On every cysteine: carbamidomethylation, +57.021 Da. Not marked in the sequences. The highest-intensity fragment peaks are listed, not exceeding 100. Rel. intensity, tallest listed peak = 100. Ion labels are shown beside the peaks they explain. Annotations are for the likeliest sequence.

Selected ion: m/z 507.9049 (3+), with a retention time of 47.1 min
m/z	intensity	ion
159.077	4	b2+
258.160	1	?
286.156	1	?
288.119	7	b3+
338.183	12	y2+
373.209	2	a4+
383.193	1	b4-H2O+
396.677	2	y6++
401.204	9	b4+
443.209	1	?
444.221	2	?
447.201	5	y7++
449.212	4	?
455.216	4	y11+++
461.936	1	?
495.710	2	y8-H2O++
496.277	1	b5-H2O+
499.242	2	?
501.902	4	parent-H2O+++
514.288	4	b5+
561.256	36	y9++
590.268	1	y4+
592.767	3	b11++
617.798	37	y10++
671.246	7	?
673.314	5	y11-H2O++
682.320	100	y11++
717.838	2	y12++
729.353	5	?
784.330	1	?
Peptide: SAELLDTMAHDYR (0.99)
PTMs: none | Precursor error: -0.0 ppm | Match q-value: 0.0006 | Precursor neutral mass: 1520.693 Da

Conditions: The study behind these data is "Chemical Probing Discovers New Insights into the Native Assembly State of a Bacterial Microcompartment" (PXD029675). organism=Salmonella enterica subsp. enterica serovar Typhimurium str. LT2. The sample: strain: LT2; treatment: DSSO cross-linker. The proteins were cleaved with trypsin. Instrument: Orbitrap Fusion Lumos, CID.